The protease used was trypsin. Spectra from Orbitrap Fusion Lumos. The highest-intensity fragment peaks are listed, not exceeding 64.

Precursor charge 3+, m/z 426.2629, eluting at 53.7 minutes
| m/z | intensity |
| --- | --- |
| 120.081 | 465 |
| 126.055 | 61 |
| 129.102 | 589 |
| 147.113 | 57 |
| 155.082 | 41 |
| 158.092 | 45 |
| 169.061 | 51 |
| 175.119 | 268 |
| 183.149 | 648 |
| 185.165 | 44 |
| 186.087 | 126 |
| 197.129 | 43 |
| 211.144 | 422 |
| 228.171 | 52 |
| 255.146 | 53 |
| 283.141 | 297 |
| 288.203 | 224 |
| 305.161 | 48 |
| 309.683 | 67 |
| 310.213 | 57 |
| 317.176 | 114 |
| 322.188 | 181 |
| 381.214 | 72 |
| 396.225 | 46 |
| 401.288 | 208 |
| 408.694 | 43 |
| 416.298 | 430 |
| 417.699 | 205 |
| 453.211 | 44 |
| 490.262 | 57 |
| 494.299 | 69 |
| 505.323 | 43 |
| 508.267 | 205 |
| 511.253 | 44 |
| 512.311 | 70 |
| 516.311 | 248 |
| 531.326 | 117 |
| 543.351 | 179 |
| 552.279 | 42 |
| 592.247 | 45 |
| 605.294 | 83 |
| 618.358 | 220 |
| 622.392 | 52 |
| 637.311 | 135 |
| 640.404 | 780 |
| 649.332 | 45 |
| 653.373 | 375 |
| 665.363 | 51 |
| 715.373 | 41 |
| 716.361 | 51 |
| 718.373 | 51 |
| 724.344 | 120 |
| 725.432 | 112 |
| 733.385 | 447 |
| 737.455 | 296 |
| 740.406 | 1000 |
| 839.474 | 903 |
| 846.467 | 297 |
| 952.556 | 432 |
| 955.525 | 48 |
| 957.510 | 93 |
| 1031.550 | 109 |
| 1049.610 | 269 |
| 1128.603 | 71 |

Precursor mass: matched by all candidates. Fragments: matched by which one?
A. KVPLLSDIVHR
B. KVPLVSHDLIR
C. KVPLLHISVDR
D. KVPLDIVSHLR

(B)

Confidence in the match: 0.99
Fragment assignments: 158.09 y1-NH3 | 175.12 y1 | 211.14 b2-NH3 | 228.17 b2 | 288.20 y2 | 310.21 int(VPL) | 401.29 y3 | 453.21 int(SHDL) | 516.31 y4 | 649.33 int(PLVSHD) | 653.37 y5 | 740.41 y6 | 839.47 y7 | 952.56 y8 | 1049.61 y9